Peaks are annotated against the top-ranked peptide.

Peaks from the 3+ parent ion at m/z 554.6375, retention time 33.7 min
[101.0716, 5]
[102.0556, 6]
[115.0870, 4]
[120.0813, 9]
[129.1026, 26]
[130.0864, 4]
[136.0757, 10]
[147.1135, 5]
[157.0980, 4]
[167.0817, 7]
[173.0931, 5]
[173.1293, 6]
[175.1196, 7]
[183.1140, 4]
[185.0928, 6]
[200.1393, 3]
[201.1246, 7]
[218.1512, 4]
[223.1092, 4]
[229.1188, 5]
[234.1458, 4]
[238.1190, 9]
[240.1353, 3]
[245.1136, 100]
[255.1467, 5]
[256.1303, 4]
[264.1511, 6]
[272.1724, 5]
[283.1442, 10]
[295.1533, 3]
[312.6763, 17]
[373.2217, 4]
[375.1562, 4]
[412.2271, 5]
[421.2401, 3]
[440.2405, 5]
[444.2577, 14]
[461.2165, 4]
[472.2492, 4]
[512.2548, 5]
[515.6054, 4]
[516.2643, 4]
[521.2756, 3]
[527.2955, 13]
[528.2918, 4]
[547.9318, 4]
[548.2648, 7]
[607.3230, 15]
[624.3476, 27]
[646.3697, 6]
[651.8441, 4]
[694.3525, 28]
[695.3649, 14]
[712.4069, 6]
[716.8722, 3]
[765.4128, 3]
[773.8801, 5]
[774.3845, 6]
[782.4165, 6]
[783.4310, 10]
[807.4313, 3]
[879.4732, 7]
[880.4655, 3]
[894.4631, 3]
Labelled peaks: y(1) 175.1196; y(2) 272.1724; y(5) 527.2955; y(5)^2 264.1511; y(6) 624.3476; y(6)^2 312.6763; y(8) 782.4165; y(9) 879.4732; y(9)^2 440.2405; b(8) 712.4069; b(9) 783.4310; y(2)-17 255.1467; y(4)-18 412.2271; y(6)-17 607.3230; b(15)-17^2 651.8441; a(2) 115.0870; int APS-18 238.1190; int AAP 240.1353; int APS 256.1303
Putative peptide: AATKAPTAAPSAPPSAPR
Reliability: highly likely, 90%
PTMs: none
Elemental formula: C72H120N22O23
Intensity explained: 30%
Species: Marchantia polymorpha
Precursor neutral mass: 1660.891 Da
Residues the ladder does not order: A1-A8, S11-A12, P14-A16

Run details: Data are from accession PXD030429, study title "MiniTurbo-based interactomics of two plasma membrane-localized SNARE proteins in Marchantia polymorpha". Organism of origin: Marchantia polymorpha. Proteolysis was carried out with trypsin. Acquisition details: instrument Q Exactive, fragmentation HCD.